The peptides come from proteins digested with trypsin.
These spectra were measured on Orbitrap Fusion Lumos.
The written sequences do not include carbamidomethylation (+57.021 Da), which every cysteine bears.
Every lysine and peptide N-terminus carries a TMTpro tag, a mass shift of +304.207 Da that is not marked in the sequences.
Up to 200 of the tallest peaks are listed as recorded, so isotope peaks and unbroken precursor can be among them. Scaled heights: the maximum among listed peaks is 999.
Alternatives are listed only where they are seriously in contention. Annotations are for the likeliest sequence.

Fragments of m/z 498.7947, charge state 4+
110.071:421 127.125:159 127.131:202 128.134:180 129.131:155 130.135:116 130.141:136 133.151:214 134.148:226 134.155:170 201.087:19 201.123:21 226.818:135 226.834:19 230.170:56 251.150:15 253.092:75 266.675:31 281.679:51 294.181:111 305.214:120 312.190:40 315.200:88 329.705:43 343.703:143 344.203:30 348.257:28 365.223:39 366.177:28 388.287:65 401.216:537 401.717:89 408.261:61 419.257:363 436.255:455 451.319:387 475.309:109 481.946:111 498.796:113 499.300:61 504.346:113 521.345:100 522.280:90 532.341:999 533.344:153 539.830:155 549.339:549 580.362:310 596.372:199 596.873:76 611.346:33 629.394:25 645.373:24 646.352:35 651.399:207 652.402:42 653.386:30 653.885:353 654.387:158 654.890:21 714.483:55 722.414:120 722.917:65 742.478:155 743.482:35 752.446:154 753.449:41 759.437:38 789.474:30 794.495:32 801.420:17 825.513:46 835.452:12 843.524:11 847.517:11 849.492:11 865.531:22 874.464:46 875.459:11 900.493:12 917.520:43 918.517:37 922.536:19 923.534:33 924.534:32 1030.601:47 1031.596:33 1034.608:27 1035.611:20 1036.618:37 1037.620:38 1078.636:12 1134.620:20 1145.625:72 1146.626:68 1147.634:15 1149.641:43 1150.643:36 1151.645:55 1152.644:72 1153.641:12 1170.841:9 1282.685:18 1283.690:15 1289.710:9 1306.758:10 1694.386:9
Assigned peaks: 110.071 Imm-H | 127.125 reporter | 127.131 reporter | 128.134 reporter | 129.131 reporter | 130.135 reporter | 130.141 reporter | 133.151 reporter | 134.148 reporter | 134.155 reporter | 201.087 int. EA | 251.150 int. IH | 253.092 int. HD | 305.214 tag ion | 343.703 b3++ | 344.203 b3++ isotope | 366.177 int. IHD | 401.216 b4++ | 401.717 b4++ isotope | 408.261 a1 | 436.255 b1 | 451.319 y1 | 475.309 y6++ | 481.946 y10+++ | 498.796 prec++++ | 521.345 a2 | 522.280 b6++ | 539.830 y7++ | 549.339 b2 | 596.372 y8++ | 596.873 y8++ isotope | 645.373 y9-NH3++ | 653.885 y9++ | 654.387 y9++ isotope | 654.890 y9++ 2nd isotope | 722.414 y10++ | 722.917 y10++ isotope | 801.420 b4 | 1306.758 y9
Rank 1: MIHDLEATGIRK - 0.99
Chemical formula: C75[13C]14H152N20[15N]4O24S | Error: +0.7 ppm | Explained intensity: 57% | Measured neutral mass: 1991.150 Da | Order taken from the database: A7-R11
Probable co-eluting peptide: NLPLTAEK, charge 3, m/z 498.64; its peaks: 532.341 b2 | 580.362 y2 | 629.394 b3 | 651.399 y3 | 742.478 b4 | 752.446 y4 | 843.524 b5 | 865.531 y5